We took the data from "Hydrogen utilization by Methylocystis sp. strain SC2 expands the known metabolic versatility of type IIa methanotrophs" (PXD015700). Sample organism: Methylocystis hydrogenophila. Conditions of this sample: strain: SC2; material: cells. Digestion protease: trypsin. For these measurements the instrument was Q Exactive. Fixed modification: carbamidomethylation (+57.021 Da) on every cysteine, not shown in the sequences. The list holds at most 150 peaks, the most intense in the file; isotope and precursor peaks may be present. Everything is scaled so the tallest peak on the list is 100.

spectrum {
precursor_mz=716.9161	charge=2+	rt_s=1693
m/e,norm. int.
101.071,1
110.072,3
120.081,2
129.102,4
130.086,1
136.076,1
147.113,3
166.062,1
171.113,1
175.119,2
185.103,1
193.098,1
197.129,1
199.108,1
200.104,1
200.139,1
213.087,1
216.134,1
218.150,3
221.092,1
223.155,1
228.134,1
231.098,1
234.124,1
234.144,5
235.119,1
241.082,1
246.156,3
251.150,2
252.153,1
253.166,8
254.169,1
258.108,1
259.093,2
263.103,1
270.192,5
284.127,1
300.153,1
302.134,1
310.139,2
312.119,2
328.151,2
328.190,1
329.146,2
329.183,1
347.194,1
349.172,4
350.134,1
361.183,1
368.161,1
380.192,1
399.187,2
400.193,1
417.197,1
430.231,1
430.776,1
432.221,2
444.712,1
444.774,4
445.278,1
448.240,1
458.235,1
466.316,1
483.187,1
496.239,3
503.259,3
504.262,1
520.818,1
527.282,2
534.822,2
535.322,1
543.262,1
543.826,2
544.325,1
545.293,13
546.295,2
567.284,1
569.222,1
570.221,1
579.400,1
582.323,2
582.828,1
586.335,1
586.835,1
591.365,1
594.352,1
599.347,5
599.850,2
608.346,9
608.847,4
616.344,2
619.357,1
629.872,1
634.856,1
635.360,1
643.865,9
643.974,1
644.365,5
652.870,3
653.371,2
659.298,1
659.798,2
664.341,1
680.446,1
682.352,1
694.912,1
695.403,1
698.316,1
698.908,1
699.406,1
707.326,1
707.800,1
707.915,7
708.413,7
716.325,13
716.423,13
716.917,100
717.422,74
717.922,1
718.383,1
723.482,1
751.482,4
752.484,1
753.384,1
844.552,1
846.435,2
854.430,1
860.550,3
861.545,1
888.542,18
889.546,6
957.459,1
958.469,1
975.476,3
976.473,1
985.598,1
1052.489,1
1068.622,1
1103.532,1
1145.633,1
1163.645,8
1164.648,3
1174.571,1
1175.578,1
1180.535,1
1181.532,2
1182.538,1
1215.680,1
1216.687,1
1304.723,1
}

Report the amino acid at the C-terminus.
It is lysine (K).

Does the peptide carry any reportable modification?
No reportable modification.

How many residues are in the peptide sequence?
The peptide has 13 residues.

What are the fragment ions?
147.113 y1 +K | 218.150 y2 +A | 347.194 y3 +E | 448.240 y4 +T | 545.293 y5 +P | 682.352 y6 +H | 753.384 y7 +A | 854.430 y8 +T | 1163.645 y11 +PVI | 582.323 y11 2+ | 270.192 b2 +IR | 466.316 b4 +PV | 579.400 b5 +I | 680.446 b6 +T | 751.482 b7 +A | 888.542 b8 +H | 444.774 b8 2+ | 985.598 b9 +P | 543.826 b10 2+ +T | 1215.680 b11 +E | 608.346 b11 2+ | 643.865 b12 2+ +A | 129.102 y1-H2O | 130.086 y1-NH3 | 200.139 y2-H2O | 329.183 y3-H2O | 430.231 y4-H2O | 527.282 y5-H2O | 664.341 y6-H2O | 1145.633 y11-H2O | 253.166 b2-NH3 | 1068.622 b10-H2O | 534.822 b10-H2O 2+ | 634.856 b12-H2O 2+ | 860.550 a8 | 707.915 prec-H2O 2+ | 716.917 prec 2+ | 171.113 PT-CO internal | 197.129 PV internal | 199.108 PT internal | 213.087 TE-H2O internal | 231.098 TE internal | 235.119 HP internal | 302.134 TEA internal | 310.139 PTE-H2O internal | 328.151 PTE internal | 399.187 PTEA internal | 619.357 PVITAH internal | 110.072 immonium H | 254.169 b2-NH3 isotope | 400.193 PTEA internal isotope | 445.278 b8 2+ isotope | 535.322 b10-H2O 2+ isotope | 544.325 b10 2+ isotope | 546.295 y5 isotope | 582.828 y11 2+ isotope | 608.847 b11 2+ isotope | 635.360 b12-H2O 2+ isotope | 644.365 b12 2+ isotope | 708.413 prec-H2O 2+ isotope | 717.422 prec 2+ isotope | 717.922 prec 2+ 2nd isotope | 752.484 b7 isotope | 889.546 b8 isotope | 1164.648 y11 isotope | 1216.687 b11 isotope

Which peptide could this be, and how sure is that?
IRPVITAHPTEAK, very strong, 99%

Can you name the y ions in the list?
y1, y2, y3, y4, y5, y6, y7, y8 and y11.